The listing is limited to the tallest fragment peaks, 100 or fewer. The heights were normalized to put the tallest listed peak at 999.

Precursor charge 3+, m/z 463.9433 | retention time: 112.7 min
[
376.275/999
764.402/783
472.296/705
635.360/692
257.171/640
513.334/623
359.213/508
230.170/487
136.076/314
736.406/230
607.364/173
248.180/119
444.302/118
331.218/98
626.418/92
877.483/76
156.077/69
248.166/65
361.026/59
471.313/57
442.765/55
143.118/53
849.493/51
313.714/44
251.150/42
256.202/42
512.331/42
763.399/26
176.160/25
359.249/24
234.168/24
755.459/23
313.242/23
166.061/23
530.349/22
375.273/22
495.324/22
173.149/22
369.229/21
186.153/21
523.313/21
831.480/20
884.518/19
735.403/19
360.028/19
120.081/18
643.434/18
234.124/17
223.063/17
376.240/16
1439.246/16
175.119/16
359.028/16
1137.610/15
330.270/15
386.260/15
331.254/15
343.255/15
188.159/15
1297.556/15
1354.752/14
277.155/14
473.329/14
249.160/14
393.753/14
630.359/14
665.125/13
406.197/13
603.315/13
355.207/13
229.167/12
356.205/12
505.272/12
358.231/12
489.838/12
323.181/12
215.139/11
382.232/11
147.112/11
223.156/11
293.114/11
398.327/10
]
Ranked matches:
- (tmt)-ELYEIHK(tmt) 99%
Modified residues: a TMT 6/10/11-plex tag on the N-terminus and a TMT 6/10/11-plex tag on K7; Elemental formula: C59[13C]8H106N12[15N]2O17; Theoretical neutral mass: 1388.8069 Da; Mass error: +0.8 ppm; Bond coverage: 6 of 6; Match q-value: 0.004; Protein match: Breakpoint cluster region protein (BCR, P11274); Residues: 552-558; Species: Homo sapiens; Measured neutral mass: 1388.808 Da; Residues the ladder does not order: none
Peaks accounted for: 136.076 (immonium Y); 223.156 (IH-CO internal); 230.170 (intact tag); 249.160 (LY-CO internal); 251.150 (IH internal); 257.171 (y2^2); 277.155 (LY internal); 293.114 (YE internal); 313.714 (y3^2); 331.218 (a1); 359.213 (b1); 359.249 (y1-NH3); 369.229 (y4-H2O^2); 376.275 (y1); 406.197 (LYE internal); 444.302 (a2); 472.296 (b2); 495.324 (y2-H2O); 513.334 (y2); 607.364 (a3); 626.418 (y3); 635.360 (b3); 736.406 (a4); 755.459 (y4); 764.402 (b4); 849.493 (a5); 877.483 (b5)

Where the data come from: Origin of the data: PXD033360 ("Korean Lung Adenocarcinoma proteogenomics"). The sample derives from Homo sapiens. Sample details: material: lung tissue; clinical group: never-smoker lung adenocarcinoma without EGFR or ALK alteration; extract: tryptic peptides, high-pH reversed-phase fraction, global proteome; fraction: 10. Proteolytic enzyme: trypsin. Instrument: Q Exactive, HCD.